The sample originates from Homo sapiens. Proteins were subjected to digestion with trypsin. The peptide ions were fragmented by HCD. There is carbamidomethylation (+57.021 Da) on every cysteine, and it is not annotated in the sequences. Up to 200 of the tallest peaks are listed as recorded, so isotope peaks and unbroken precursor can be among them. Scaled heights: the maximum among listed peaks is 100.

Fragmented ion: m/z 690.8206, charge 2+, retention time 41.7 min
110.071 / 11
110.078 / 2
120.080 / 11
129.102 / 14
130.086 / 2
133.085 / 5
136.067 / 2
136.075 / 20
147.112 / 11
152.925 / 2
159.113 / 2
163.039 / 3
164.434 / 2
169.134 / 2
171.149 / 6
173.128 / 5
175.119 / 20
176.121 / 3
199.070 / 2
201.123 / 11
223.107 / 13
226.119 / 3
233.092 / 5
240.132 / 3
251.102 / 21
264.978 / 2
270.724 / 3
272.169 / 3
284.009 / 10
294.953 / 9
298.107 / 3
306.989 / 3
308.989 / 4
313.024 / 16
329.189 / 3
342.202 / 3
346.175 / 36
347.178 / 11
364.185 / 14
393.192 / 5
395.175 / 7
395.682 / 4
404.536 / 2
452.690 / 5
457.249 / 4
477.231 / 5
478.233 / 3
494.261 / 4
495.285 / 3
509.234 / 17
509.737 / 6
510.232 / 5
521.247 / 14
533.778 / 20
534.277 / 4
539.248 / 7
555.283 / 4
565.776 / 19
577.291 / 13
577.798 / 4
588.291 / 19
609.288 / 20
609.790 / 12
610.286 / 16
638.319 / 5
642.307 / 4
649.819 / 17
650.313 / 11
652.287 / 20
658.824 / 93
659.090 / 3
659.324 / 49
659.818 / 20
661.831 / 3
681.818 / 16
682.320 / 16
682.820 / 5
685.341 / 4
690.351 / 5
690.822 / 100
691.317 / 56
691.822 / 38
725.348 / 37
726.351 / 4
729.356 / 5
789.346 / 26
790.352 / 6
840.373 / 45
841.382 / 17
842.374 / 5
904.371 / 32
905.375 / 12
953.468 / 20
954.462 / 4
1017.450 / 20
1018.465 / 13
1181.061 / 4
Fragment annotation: 110.071: immonium H; 136.075: immonium Y; 173.128: internal-SL-CO; 175.119: y1; 176.121: y1 iso1; 201.123: internal-SL; 223.107: a2; 233.092: b2-H2O; 251.102: b2; 329.189: y3-CH4SO; 342.202: internal-LLD; 346.175: b3-H2O; 347.178: b3-H2O iso1; 364.185: b3; 393.192: y3; 395.175: y6++; 452.690: y7++; 457.249: y4-CH4SO; 477.231: y8-CH4SO++; 509.234: y8++; 509.737: y8++ iso1; 521.247: y4; 533.778: y9-CH4SO++; 534.277: y9-CH4SO++ iso1; 565.776: y9++; 577.291: y10-CH4SO++; 577.798: y10-CH4SO++ iso1; 588.291: y5-CH4SO; 609.288: y10++; 609.790: y10++ iso1; 610.286: y10++ iso2; 652.287: y5; 658.824: prec-CH4SO++; 659.324: prec-CH4SO++ iso1; 681.818: prec-H2O++; 682.320: prec-H2O++ iso1; 682.820: prec-H2O++ iso2; 690.822: prec++; 691.317: prec++ iso1; 691.822: prec++ iso2; 725.348: y6-CH4SO; 726.351: y6-CH4SO iso1; 729.356: b6; 789.346: y6; 790.352: y6 iso1; 840.373: y7-CH4SO; 841.382: y7-CH4SO iso1; 842.374: b7-H2O; 904.371: y7; 905.375: y7 iso1; 1017.450: y8
Best hit: YSLLDHMQAM[Oxidation]R (99%)
PTMs: oxidation on M10
Molecular formula: C58H93N17O18S2
Error: -4.3 ppm
Source protein: Gamma-tubulin complex component 3 (TUBGCP3, Q96CW5)
Location: 553-563
Measured neutral mass: 1379.627 Da